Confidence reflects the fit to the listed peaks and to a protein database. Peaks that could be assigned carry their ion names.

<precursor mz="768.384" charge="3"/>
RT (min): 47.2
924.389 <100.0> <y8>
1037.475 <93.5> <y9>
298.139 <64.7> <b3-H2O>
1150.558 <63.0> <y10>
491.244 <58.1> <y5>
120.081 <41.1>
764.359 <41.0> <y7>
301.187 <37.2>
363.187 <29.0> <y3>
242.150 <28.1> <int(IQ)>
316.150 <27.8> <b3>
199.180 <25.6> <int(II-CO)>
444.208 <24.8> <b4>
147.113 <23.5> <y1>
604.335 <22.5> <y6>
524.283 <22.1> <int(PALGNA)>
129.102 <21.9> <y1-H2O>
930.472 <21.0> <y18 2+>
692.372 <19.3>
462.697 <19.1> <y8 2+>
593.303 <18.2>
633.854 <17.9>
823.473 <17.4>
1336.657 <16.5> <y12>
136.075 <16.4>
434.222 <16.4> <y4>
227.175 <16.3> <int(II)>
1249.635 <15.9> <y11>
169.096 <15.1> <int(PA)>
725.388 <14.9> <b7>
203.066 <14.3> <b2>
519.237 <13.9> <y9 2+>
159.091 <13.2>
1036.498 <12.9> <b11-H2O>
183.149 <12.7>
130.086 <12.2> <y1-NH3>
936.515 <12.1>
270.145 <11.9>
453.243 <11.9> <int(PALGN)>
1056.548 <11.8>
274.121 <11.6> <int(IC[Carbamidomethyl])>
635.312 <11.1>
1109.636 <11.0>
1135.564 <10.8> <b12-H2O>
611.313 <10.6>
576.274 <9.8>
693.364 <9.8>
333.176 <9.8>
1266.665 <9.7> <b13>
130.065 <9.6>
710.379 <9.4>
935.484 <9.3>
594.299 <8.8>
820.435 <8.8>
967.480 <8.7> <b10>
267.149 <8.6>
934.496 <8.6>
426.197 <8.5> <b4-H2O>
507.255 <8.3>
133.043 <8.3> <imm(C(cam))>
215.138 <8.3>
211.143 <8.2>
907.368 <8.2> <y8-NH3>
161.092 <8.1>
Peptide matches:
#1 DSIQPALGNASVIIC[Carbamidomethyl]C[Carbamidomethyl]IGASEK: very strong, 99%
Modifications: carbamidomethylation on C15 and carbamidomethylation on C16
Elemental formula: C96H163N27O34S2
Theoretical neutral mass: 2302.1297 Da
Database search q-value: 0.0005
Observed mass: 2302.130 Da

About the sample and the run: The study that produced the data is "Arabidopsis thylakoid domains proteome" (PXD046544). Taxon: Arabidopsis thaliana. Proteolysis: trypsin. Fragmentation: HCD; instrument: Q Exactive.